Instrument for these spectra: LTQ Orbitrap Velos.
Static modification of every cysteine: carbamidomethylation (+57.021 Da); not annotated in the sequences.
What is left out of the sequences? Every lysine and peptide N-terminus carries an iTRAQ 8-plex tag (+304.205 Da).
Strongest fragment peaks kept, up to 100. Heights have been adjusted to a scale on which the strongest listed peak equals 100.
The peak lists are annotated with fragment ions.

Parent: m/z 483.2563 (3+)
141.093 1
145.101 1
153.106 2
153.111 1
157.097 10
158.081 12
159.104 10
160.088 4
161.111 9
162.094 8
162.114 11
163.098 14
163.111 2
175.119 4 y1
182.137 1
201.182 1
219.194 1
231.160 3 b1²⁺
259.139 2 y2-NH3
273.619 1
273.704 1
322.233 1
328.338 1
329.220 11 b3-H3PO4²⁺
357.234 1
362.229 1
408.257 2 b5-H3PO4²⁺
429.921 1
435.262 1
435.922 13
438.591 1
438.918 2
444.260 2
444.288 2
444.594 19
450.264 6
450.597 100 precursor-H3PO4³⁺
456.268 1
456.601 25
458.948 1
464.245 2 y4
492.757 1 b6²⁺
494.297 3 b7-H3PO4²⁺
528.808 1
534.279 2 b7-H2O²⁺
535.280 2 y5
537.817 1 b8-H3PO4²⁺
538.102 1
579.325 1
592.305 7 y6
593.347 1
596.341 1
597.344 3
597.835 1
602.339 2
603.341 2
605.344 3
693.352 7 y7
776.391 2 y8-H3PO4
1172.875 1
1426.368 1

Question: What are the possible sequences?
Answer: RLT[+79.9663]TGATSTR
Est. probability: 99%

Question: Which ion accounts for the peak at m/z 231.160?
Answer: The m/z 231.160 peak is b1²⁺, meaning the first residue (R), charge 2+.

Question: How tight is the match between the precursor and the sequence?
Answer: Calculated m/z: 483.2572; error: -1.9 ppm.